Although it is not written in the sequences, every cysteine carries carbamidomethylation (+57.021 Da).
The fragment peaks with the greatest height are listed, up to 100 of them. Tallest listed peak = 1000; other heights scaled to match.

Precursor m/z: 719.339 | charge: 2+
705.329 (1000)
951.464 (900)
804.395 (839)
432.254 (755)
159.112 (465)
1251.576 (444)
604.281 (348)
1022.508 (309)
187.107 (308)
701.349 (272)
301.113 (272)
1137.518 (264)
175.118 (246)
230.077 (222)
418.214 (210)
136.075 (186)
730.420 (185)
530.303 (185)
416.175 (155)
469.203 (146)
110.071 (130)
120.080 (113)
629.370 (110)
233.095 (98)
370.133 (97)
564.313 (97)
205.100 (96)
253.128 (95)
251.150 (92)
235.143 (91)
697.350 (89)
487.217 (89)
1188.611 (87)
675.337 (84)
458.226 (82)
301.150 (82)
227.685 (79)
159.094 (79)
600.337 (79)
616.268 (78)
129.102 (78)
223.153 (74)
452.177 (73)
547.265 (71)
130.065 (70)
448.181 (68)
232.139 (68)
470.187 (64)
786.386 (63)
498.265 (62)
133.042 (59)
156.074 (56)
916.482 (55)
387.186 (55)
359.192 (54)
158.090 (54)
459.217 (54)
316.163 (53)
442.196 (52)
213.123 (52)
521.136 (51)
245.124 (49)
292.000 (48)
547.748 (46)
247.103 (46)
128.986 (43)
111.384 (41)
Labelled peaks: y6 (705.329), y8 (951.464), y7 (804.395), a2 (159.112), y11 (1251.576), y5 (604.281), y9 (1022.508), b2 (187.107), internal NDA (301.113), y10 (1137.518), y1 (175.118), internal ND (230.077), y3 (418.214), b4 (416.175), b5-H2O (469.203), Imm-F (120.080), b5 (487.217), b3 (301.150), Imm-W (159.094), b6-H2O (616.268), y4 (547.265), internal NDAF (448.181), y2 (232.139), b5-NH3 (470.187), y7-H2O (786.386), internal VTGE (387.186), y1-NH3 (158.090), a5 (459.217)
Candidate peptides:
#1 SVNDAFVTGEWGR, 99%
Modifications: none
Chemical formula: C63H92N18O21
Theoretical neutral mass: 1436.6684 Da
Precursor neutral mass: 1436.663 Da
Order not fixed by the main ion series: S1-V2

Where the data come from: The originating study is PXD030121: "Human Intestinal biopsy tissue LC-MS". The sample analysed here came from Homo sapiens. Recorded for this sample: material: colon biopsy tissue; clinical group: severe ulcerative colitis; treatment: none (no infliximab history). The enzyme used for digestion was trypsin. Spectra were acquired by HCD fragmentation; the instrument was Orbitrap Exploris 480.